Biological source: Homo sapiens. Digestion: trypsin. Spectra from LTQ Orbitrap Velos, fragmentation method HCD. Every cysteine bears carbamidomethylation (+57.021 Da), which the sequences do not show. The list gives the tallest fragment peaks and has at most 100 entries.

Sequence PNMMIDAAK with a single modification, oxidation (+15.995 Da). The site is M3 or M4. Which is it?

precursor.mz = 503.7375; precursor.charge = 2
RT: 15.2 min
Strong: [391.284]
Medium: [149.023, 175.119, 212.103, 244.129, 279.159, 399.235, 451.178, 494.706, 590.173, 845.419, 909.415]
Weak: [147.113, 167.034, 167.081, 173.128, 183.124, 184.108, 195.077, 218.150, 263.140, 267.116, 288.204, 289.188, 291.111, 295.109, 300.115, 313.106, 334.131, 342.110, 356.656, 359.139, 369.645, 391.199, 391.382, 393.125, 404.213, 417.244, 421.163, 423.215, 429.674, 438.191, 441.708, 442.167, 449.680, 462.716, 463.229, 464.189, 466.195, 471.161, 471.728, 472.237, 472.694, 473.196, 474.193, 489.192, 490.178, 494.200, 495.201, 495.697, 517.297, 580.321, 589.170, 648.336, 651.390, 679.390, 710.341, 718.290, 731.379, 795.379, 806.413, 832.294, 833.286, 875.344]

Localized to M3: PNM(ox)MIDAAK. Modification at M3 explains b3+ at 359.139 and y6+ at 648.336; modification at M4 does not.

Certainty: secure, 99%
Fragment annotation: {"y1+": 147.11, "a2+": 184.11, "b2-NH3+": 195.08, "b2+": 212.10, "y2+": 218.15, "y3+": 289.19, "b3-NH3+": 342.11, "b3+": 359.14, "y4+": 404.21, "b4+": 490.18, "y5+": 517.30, "y6+": 648.34, "b6+": 718.29, "y7-CH4SO+": 731.38, "y7+": 795.38, "y8-CH4SO+": 845.42, "y8+": 909.42}